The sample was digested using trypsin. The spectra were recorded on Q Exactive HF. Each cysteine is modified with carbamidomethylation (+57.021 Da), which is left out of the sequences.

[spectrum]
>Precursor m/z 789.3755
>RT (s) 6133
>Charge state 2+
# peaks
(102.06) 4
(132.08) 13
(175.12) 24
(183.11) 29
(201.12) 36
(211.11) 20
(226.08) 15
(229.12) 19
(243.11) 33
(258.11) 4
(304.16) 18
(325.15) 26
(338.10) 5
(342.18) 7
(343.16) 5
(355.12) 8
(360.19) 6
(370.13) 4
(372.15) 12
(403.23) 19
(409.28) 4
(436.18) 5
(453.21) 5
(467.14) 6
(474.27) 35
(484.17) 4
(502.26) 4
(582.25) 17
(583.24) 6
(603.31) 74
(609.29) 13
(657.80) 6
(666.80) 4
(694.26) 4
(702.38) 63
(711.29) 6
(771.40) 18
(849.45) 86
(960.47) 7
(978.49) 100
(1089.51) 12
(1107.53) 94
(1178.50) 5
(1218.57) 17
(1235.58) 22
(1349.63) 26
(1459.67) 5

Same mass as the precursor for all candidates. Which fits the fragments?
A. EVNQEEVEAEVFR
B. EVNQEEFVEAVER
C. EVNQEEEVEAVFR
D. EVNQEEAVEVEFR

Which one? B, EVNQEEFVEAVER. Counting the matched b and y ions gives 8 for A, 13 for B, 8 for C and 8 for D.

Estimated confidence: 0.99
Peak assignments: a1 at 102.06 | y1 at 175.12 | a2 at 201.12 | b2-H2O at 211.11 | b2 at 229.12 | int NQ at 243.11 | int QE at 258.11 | y2 at 304.16 | b3-H2O at 325.15 | int VNQ at 342.18 | b3 at 343.16 | int NQE at 372.15 | y3 at 403.23 | b4-H2O at 453.21 | y4 at 474.27 | b5-H2O at 582.25 | b5-NH3 at 583.24 | y5 at 603.31 | y10-H2O++ at 609.29 | y11-NH3++ at 666.80 | y6 at 702.38 | b6-H2O at 711.29 | y7 at 849.45 | y8-H2O at 960.47 | y8 at 978.49 | y9-H2O at 1089.51 | y9 at 1107.53 | y10-NH3 at 1218.57 | y10 at 1235.58 | y11 at 1349.63